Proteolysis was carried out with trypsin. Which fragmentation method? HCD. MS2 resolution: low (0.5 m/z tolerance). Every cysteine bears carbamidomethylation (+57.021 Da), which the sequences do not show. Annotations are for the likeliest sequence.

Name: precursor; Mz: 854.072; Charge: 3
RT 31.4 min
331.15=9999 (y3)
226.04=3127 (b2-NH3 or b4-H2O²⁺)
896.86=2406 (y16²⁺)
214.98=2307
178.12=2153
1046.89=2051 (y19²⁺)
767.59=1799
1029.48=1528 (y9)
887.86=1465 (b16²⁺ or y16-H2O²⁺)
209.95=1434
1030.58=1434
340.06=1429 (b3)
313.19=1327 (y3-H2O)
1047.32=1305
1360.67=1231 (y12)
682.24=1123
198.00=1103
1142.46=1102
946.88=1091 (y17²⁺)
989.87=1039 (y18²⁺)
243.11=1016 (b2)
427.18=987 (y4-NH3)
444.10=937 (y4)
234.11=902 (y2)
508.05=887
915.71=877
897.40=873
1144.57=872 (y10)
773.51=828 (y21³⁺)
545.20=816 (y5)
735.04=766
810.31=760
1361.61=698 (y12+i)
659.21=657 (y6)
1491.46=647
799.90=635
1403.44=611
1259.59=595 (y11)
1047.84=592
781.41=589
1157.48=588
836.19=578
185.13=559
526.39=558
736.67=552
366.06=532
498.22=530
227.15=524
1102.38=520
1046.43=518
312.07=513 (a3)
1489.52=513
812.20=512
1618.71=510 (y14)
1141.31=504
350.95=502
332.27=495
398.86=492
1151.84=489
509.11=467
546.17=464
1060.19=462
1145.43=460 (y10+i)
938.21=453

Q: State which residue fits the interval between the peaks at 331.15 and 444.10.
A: The residue matching the gap of 112.95 is leucine or isoleucine (L/I), residue mass 113.08.

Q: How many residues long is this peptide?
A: 23 amino acid residues.

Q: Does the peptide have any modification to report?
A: Nope.

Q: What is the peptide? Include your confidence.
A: LEPQNSVSSEETDDNKQNTLPSK
Estimated confidence: 99%

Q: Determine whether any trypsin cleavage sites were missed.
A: Number missed: 1, directly after K16.